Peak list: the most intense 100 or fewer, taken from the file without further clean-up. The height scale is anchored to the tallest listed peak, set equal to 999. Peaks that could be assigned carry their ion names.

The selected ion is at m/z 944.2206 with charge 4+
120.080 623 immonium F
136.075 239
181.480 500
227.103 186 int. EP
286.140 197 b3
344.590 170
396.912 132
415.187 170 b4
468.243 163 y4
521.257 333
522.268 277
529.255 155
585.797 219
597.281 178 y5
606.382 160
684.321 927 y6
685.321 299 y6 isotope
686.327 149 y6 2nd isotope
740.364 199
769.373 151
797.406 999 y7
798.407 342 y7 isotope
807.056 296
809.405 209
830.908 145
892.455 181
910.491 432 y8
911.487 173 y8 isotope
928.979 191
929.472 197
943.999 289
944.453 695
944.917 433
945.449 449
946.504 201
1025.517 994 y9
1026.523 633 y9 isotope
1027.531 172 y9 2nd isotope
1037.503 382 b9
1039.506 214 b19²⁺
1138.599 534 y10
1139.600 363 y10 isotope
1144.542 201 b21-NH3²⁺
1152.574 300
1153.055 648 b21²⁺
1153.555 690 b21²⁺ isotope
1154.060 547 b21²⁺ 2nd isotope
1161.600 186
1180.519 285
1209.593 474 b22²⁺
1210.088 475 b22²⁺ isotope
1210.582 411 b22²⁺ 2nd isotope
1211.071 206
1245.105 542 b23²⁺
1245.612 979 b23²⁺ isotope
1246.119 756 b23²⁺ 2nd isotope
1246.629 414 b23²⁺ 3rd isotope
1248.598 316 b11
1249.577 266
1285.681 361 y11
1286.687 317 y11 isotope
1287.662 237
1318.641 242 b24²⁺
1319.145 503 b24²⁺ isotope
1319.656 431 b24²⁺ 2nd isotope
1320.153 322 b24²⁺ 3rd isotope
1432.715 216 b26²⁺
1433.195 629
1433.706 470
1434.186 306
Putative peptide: DGIEFAFKEPNPQGESHPPLNLAFLDILSEFSSK (confidence 90%)
Molecular formula: C173H257N41O54 | Matched intensity: 66% | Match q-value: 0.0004 | From protein: Cohesin subunit SA-2 (STAG2, Q8N3U4) | Organism: Homo sapiens | Measured neutral mass: 3772.853 Da

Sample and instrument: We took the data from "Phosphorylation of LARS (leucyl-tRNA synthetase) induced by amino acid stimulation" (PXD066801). Origin (species): Homo sapiens. Recorded for this sample: strain: HEK293T; material: cells; genotype: overexpression of FLAG-tagged LARS; extract: anti-FLAG affinity purification, in-gel digest of LARS band. Digested with trypsin. Analysis was carried out on Orbitrap Eclipse.